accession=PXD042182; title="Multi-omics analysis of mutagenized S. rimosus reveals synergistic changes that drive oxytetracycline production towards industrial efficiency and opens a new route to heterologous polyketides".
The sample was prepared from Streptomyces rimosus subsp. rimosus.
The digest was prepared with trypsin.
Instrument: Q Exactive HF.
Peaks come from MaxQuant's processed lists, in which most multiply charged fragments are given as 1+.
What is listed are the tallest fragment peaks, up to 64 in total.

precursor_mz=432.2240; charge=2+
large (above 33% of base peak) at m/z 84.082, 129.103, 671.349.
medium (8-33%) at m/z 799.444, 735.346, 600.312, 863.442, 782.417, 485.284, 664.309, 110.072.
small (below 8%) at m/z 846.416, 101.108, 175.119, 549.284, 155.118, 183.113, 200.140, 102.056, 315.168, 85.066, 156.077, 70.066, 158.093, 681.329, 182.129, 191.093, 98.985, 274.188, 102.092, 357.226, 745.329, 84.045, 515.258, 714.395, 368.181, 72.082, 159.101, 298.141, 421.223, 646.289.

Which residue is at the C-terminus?
That is arginine (R).

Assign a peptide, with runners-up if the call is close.
KADQM[+15.9949]VR
P(correct): 99%

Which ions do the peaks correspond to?
immonium K-NH3 at 84.082; y6-CH4SO+ at 671.349; y6+ at 735.346; y5-CH4SO+ at 600.312; precursor+ at 863.442; y4-CH4SO+ at 485.284; y5+ at 664.309; a1+ at 101.108; y1+ at 175.119; y4+ at 549.284; b2-NH3+ at 183.113; b2+ at 200.140; b3+ at 315.168; y1-NH3+ at 158.093; b2-H2O+ at 182.129; y2+ at 274.188; y3-CH4SO+ at 357.226; immonium Q-NH3 at 84.045; y6++ at 368.181; immonium V at 72.082; b3-NH3+ at 298.141; y3+ at 421.223

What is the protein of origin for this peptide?
Large ribosomal subunit protein uL1 (rplA, A0ABY3Z420), residues 53 to 59.